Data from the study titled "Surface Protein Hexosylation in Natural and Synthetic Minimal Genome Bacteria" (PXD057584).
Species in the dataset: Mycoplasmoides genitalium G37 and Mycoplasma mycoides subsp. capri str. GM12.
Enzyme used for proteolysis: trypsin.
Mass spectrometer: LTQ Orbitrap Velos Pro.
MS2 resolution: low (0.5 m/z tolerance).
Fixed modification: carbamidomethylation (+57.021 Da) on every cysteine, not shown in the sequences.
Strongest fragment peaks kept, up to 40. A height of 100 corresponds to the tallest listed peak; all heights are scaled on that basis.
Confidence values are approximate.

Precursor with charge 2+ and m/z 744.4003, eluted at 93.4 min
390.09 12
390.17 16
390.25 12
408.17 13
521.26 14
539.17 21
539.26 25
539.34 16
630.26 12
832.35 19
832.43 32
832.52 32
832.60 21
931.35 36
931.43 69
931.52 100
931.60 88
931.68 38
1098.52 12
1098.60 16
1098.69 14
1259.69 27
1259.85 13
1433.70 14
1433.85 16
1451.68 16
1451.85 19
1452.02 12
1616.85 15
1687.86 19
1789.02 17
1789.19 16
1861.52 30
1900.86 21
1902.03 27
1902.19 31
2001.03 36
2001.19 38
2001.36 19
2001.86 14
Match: EVQSIVDTLLDQK
Confidence: low
Precursor neutral mass: 1486.786 Da
Assigned peaks: 390.17 (y3), 832.52 (y7), 931.52 (y8), 1259.69 (y11), 630.26 (y11²⁺), 1098.60 (b10), 539.26 (b5-H2O)